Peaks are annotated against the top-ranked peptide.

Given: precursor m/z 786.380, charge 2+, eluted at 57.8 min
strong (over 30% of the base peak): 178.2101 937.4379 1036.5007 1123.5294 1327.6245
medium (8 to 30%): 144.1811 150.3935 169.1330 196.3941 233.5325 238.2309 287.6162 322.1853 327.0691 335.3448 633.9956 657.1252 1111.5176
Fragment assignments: 322.1853 [y2], 937.4379 [y8], 1036.5007 [y9], 1123.5294 [y10], 1327.6245 [y12]
Best candidate: LMGFSVNGSLEDFR (fairly high)
Mods: none; Formula: C69H106N18O22S; Calculated mass: 1570.7450 Da; Intensity explained: 33%; Protein match: Deazaflavin-dependent nitroreductase family protein (MSMEI_1937, I7FI08); Location: 132-145; Stretches of unproven order: L1-M2, G3-F4, N7-D12, F13-R14

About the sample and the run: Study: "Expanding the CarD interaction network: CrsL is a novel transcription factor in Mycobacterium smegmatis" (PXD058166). Sample source (organism): Mycolicibacterium smegmatis. Experimental condition: material: cells; genotype: ApeB-FLAG; treatment: anhydrotetracycline induction; dose: 10 ng/mL anhydrotetracycline; time: exponential phase (6 h); medium: Middlebrook 7H9 with 0.2% glycerol and 0.05% Tween 80; extract: anti-FLAG immunoprecipitation eluate. Proteins were proteolysed with trypsin. Precursors were fragmented using HCD; instrument: Orbitrap Fusion Lumos.